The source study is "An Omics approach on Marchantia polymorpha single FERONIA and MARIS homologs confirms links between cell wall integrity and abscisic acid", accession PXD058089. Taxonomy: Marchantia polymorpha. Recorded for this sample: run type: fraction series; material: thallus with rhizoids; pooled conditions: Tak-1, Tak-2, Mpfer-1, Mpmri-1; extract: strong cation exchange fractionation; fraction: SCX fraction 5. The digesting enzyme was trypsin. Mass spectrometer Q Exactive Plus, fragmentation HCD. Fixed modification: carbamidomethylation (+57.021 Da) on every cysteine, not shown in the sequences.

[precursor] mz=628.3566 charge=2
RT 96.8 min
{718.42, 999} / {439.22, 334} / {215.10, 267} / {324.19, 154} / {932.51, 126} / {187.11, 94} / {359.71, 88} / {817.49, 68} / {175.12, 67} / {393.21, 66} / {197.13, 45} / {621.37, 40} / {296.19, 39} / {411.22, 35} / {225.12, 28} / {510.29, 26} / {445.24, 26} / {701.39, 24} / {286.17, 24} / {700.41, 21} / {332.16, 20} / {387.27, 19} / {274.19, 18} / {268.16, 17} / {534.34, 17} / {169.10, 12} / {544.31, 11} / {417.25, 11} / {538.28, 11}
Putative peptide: [Gln->pyro-Glu]-QIVDVPSFLVR
Match probability: 0.99
Mods: cyclisation to pyroglutamate on the N-terminus
Precursor error: +1.1 ppm
Intensity explained: 95%
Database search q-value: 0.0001
Stretches of unproven order: Q1-I2
Peak assignments: y1 175.12, internal-VD-CO 187.11, a2 197.13, internal-VD 215.10, b2 225.12, y2 274.19, a3 296.19, b3 324.19, internal-PSF 332.16, y6++ 359.71, y3 387.27, a4 411.22, b4 439.22, internal-PSFL 445.24, a5 510.29, y4 534.34, b5 538.28, internal-PSFLV 544.31, y5 621.37, y6-H2O 700.41, y6-NH3 701.39, y6 718.42, y7 817.49, y8 932.51